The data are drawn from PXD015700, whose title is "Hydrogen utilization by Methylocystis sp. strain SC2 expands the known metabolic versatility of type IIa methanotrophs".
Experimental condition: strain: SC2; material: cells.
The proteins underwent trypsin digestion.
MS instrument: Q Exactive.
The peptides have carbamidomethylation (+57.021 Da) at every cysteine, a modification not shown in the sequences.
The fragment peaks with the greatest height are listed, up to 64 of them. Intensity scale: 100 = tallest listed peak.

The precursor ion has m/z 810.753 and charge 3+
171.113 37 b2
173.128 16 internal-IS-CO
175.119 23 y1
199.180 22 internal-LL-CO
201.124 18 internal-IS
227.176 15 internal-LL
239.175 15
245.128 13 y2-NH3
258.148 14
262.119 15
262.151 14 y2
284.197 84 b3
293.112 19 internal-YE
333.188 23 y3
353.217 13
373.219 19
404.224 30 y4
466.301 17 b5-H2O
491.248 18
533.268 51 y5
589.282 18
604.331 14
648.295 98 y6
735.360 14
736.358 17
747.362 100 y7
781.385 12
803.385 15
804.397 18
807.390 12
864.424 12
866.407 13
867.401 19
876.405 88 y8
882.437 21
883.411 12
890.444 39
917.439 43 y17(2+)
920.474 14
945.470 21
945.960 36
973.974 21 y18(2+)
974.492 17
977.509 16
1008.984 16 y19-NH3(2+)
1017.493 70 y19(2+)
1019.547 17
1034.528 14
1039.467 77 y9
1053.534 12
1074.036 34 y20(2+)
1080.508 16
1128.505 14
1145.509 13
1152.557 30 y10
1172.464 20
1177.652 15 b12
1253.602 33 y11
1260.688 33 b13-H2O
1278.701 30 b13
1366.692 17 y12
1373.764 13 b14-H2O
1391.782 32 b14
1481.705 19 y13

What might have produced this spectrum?
GLLISITGGHDLTLYEVDEAASR (confidence 99%)

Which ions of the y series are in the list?
y1, y2, y3, y4, y5, y6, y7, y8, y9, y10, y11, y12, y13, y17, y18, y19 and y20.

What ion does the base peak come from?
What appears at m/z 747.362 is y7, namely the last 7 residues (VDEAASR), charge 1+.

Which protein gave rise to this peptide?
Cell division protein FtsZ (ftsZ, A0A9W6GVT5, Methylocystis echinoides), residues 263 to 285; it is shared, with other genes numbering 1.

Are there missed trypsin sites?
No site was missed.